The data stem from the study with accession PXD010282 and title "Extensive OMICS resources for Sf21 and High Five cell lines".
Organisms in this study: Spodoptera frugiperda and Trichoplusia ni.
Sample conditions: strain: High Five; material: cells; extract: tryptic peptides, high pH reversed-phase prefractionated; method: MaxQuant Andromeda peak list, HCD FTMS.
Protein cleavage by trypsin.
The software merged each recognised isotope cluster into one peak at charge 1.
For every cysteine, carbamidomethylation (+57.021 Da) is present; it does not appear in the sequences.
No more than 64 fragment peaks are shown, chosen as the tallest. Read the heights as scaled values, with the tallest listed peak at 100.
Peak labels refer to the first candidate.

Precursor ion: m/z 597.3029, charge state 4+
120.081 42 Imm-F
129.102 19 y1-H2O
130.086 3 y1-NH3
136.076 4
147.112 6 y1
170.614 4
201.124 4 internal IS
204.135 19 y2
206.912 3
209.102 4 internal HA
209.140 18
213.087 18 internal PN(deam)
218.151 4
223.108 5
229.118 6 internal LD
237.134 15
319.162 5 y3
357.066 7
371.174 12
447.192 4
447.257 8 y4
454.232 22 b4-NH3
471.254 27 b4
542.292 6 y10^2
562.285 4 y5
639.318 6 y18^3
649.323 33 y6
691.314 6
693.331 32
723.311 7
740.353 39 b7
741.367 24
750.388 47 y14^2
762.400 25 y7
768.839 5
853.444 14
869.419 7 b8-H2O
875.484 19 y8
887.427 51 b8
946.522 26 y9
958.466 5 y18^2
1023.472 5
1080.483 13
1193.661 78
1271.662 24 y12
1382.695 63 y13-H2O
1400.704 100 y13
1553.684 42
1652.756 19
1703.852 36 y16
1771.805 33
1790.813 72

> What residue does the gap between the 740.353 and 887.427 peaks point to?
Taking the difference yields 147.074, in agreement with phenylalanine (F), residue mass 147.068.

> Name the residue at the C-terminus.
Lysine (K)

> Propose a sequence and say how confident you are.
KLDNPN(deam)GFVETSHAIISDKDGK
Estimated confidence: good
Other possibilities: nothing close

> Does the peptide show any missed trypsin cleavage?
No cut occurred after K1 and K19, so the count is 2.

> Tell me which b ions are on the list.
b4, b7 and b8.

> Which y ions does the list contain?
y1, y2, y3, y4, y5, y6, y7, y8, y9, y10, y12, y13, y14, y16 and y18.

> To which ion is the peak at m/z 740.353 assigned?
The ion observed at m/z 740.353 is b7. It represents the first 7 residues (KLDNPNG), charge 1+.